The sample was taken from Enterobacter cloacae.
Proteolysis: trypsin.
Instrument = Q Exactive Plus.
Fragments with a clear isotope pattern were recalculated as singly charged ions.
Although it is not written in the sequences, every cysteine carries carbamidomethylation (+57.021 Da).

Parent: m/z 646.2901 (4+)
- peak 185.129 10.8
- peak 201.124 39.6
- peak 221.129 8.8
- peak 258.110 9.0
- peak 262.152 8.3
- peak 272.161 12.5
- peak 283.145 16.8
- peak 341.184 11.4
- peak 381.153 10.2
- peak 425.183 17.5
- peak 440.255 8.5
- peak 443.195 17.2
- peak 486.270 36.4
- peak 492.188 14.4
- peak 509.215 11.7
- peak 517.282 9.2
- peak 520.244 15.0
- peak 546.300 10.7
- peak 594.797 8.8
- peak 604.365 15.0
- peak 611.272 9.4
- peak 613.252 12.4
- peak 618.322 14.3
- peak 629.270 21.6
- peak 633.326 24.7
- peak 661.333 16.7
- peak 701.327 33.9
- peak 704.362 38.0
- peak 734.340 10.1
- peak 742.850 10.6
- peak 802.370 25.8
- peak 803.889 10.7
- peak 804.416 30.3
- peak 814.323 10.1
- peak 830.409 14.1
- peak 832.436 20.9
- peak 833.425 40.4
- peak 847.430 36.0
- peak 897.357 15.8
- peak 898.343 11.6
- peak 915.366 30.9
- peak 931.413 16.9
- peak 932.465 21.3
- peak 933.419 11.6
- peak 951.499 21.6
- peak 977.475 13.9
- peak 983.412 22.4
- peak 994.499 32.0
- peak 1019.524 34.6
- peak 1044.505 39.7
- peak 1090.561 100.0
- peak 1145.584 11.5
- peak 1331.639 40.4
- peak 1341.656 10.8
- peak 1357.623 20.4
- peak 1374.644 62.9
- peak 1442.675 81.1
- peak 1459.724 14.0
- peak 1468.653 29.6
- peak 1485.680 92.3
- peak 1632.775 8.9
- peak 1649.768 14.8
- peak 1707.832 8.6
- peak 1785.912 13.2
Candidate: QEKEDSDTFQGEGHFSVDEK(+43.01)AR - 0.35
Fragment annotation: 1485.680 [y_13-NH3] | 1374.644 [y_12] | 847.430 [y_7] | 994.499 [y_8] | 915.366 [b_8-H2O] | 1357.623 [y_12-NH3] | 283.145 [y_7+++] | 661.333 [y_5] | 1649.768 [y_14] | 830.409 [y_7-NH3] | 977.475 [y_8-NH3] | 613.252 [b_5-NH3] | 933.419 [y_16++] | 546.300 [y_4] | 742.850 [y_13-H2O++] | 381.153 [internal-GEGH] | 814.323 [b_7-H2O] | 258.110 [b_2] | 594.797 [y_10++]